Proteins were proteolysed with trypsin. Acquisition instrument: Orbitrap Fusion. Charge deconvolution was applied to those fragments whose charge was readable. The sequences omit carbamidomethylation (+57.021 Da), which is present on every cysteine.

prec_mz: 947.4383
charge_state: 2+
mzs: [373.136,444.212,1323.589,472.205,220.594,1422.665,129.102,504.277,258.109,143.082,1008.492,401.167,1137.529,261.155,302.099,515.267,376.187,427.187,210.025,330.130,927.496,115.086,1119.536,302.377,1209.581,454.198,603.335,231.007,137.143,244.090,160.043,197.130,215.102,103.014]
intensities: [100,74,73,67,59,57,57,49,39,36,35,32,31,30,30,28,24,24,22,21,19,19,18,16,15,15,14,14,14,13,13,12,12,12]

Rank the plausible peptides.
* AADDVVDAEFEEVKDNK, 99%

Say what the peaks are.
a2+ 115.086 | y1-H2O+ 129.102 | b2+ 143.082 | int(DV) 215.102 | b3+ 258.109 | y2+ 261.155 | int(ADD) 302.099 | int(DDV) 330.130 | b4+ 373.136 | y3+ 376.187 | int(ADDV) 401.167 | b5-H2O+ 454.198 | b5+ 472.205 | y4+ 504.277 | y5+ 603.335 | y8+ 1008.492 | y9-H2O+ 1119.536 | y9+ 1137.529 | y11+ 1323.589 | y12+ 1422.665

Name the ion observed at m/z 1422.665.
What appears at m/z 1422.665 is y12+, namely the last 12 residues (VDAEFEEVKDNK), charge 1+.

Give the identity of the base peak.
That's b4+ at m/z 373.136, in other words the first 4 residues (AADD), charge 1+.

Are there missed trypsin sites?
1 found, after K14.

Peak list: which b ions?
b2, b3, b4 and b5.